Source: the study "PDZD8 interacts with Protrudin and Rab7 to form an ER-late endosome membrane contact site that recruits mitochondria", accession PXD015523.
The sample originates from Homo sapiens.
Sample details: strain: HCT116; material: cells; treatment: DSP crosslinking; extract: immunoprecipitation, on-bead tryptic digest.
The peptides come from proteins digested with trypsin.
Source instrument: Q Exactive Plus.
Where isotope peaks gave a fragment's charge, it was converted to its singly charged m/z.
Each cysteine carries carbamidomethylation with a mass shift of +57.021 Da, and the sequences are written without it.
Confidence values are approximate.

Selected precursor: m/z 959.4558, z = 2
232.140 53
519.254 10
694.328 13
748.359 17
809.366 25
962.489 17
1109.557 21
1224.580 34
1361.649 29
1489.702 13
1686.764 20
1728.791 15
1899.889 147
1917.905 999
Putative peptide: ATQQQHDFTLTQTADGR (almost certain, 99%)
PTMs: none | Calculated mass: 1916.8977 Da | Explained intensity: 88% | Cleavages seen: 8 of 16 | Protein: DNA-dependent protein kinase catalytic subunit (PRKDC, P78527) | Protein positions: 2637-2653 | Precursor neutral mass: 1916.897 Da
Annotation:
232.140	y2
519.254	y5
694.328	b6
748.359	y7
962.489	y9
1109.557	y10
1224.580	y11
1361.649	y12
1489.702	y13
1686.764	b15
1728.791	y15-17
1917.905	precursor